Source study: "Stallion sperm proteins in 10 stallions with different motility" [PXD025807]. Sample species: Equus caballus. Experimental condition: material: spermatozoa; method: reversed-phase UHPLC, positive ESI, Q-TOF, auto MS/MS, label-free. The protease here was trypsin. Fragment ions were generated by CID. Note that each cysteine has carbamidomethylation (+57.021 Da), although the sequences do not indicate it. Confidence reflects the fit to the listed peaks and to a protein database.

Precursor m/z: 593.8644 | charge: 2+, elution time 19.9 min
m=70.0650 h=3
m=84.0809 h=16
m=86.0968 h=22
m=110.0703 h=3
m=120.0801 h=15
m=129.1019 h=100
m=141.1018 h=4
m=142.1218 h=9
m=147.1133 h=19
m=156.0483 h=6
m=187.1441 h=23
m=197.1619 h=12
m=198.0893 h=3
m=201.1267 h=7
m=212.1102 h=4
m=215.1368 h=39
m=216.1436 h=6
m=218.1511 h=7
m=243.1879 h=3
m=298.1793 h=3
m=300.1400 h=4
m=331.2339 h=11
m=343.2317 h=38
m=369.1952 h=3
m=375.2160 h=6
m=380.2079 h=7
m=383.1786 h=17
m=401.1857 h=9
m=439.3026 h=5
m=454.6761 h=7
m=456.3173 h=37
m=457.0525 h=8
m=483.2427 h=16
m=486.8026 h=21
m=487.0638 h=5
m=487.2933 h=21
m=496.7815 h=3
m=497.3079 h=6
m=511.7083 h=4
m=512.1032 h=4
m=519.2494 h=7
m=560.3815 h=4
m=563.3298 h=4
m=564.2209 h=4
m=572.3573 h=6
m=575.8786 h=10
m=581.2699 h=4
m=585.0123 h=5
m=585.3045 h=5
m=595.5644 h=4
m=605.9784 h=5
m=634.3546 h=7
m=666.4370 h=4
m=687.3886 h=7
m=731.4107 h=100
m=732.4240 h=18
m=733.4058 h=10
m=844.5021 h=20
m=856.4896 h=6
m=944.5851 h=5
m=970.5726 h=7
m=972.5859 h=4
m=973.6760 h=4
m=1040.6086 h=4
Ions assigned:
mz,ion
731.4107,y7
129.1019,y1-H2O
215.1368,b2
343.2317,b3
456.3173,b4
187.1441,a2
86.0968,Imm-L/I
486.8026,y9 2+
844.5021,y8
147.1133,y1
84.0809,Imm-K-NH3
331.2339,y3
401.1857,int(PAMT)
218.1511,y2
201.1267,y2-NH3
634.3546,y6
856.4896,b8
585.3045,int(PAMTIA)
563.3298,y5
972.5859,y9
1040.6086,b10
70.0650,Imm-P
Suggested sequence: TLKIPAMTIAK, 99%
PTMs: none; Mass error: -1.1 ppm; Precursor neutral mass: 1185.714 Da; Order not shown by the fragments: T1-L2, M7-T8